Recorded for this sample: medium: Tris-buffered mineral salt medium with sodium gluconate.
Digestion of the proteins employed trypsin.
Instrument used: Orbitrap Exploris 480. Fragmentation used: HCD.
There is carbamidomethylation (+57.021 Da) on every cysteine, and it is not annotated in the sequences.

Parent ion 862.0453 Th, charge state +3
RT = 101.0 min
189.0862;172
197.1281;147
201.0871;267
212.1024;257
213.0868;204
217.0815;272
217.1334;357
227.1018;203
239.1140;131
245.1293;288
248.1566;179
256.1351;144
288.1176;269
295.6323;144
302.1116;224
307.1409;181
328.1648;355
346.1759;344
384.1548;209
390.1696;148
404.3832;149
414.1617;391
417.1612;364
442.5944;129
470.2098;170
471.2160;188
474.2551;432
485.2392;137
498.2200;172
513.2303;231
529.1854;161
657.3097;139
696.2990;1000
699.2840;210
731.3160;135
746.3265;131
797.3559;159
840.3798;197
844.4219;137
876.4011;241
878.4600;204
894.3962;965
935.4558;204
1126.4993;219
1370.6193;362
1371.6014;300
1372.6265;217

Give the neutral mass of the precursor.
From (m/z − 1.00728) × 3 we get 2583.114 Da.

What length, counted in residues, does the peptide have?
A total of 23 residues.

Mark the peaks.
ion	m/z
y2 +CK	307.1409
y3 +Y	470.2098
y5 +PE	696.2990
y6 +T	797.3559
y7 +P	894.3962
y8^2 +M	513.2303
y9 +T	1126.4993
y11 +PF	1370.6193
b2 +TD	217.0815
b3 +A	288.1176
b4 +E	417.1612
y6-H2O^2	390.1696
y7-H2O	876.4011
b5-H2O	498.2200
a2	189.0862
int VP	197.1281
int AE	201.0871
int PN	212.1024
int DP	213.0868
int PF-CO	217.1334
int PE	227.1018
int PF	245.1293
int PFT-H2O	328.1648
int PFT	346.1759
int DPNS	414.1617

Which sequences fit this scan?
TDAEVADPNSDVPFTMPTPEYCK
P(correct): 0.99